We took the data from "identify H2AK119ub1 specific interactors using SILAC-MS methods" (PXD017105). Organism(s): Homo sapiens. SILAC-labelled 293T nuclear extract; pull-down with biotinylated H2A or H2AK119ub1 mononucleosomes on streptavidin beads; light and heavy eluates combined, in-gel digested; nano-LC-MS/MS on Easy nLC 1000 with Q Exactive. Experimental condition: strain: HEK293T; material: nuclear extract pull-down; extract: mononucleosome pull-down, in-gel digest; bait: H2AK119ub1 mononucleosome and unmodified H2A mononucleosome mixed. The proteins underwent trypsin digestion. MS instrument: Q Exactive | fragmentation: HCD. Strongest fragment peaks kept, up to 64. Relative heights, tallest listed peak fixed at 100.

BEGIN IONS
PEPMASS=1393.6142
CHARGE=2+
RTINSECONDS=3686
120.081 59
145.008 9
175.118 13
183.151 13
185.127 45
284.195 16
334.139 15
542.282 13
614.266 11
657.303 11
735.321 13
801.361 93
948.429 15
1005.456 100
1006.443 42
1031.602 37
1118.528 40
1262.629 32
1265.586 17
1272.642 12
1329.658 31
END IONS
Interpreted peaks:
y(9): 1005.456
y(7): 801.361
immonium F: 120.081
y(1): 185.127
y(10): 1118.528
y(11): 1265.586
y(2): 284.195
y(8): 948.429
FGE internal: 334.139
y(4): 542.282
y(5): 657.303
Best hit: AVFGESGGGGGSGEDEQFLGFGSDEEVR(+10.01) [90%]
Calculated monoisotopic mass: 2785.1979 Da
Precursor error: +5.7 ppm
Intensity explained: 66%
Backbone bonds with an ion: 9 of 27
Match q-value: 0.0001
From protein: Histone-lysine N-methyltransferase 2A (KMT2A, Q03164)
Species: Homo sapiens
Observed mass: 2785.214 Da
Order not shown by the fragments: A1-Q17, G22-S23